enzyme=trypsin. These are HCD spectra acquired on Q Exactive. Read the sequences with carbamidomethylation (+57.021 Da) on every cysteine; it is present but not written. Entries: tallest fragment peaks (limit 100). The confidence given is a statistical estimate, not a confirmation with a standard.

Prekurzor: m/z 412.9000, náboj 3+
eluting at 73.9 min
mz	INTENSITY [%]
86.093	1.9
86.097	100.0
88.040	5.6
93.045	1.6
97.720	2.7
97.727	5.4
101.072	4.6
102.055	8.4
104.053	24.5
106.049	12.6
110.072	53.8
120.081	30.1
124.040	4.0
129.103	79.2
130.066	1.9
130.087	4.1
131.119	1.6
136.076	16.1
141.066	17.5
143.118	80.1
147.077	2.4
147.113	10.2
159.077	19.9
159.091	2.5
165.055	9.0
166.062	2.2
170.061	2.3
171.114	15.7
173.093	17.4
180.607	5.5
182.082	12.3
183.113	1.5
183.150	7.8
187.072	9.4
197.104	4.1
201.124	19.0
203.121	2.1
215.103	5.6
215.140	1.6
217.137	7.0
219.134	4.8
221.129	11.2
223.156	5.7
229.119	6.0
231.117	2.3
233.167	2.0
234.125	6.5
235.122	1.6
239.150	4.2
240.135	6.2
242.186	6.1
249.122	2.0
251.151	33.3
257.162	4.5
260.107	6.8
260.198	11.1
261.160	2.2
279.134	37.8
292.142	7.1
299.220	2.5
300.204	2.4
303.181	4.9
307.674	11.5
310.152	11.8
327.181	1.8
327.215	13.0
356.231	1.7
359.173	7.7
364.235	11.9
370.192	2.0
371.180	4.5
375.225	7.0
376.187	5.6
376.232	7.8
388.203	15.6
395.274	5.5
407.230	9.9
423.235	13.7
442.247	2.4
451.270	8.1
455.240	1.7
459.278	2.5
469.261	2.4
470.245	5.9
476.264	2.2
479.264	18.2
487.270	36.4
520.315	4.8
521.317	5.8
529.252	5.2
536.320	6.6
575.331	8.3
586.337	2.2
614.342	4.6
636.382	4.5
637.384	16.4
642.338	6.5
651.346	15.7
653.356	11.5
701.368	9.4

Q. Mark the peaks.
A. 173.093 y(2) +PG; 310.152 y(3) +H; 423.235 y(4) +L; 536.320 y(5) +I; 651.346 y(6) +D; 257.162 b(2) +KQ; 388.203 b(3) +M; 487.270 b(4) +V; 586.337 b(5) +V; 701.368 b(6) +D; 292.142 y(3)-H2O; 239.150 b(2)-H2O; 240.135 b(2)-NH3; 370.192 b(3)-H2O; 371.180 b(3)-NH3; 469.261 b(4)-H2O; 470.245 b(4)-NH3; 459.278 a(4); 359.173 int. QMV; 364.235 int. ILH; 479.264 int. DILH; 86.097 imm. L/I; 88.040 imm. D; 101.072 imm. Q; 104.053 imm. M; 110.072 imm. H

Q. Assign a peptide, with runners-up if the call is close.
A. KQMVVDILHPG [0.99]

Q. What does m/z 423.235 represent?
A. m/z: 423.235 | Ion: y(4) | Description: the last 4 residues (LHPG), charge 1+

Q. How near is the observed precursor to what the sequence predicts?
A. Calculated m/z 412.8972 implies an error of +6.9 ppm.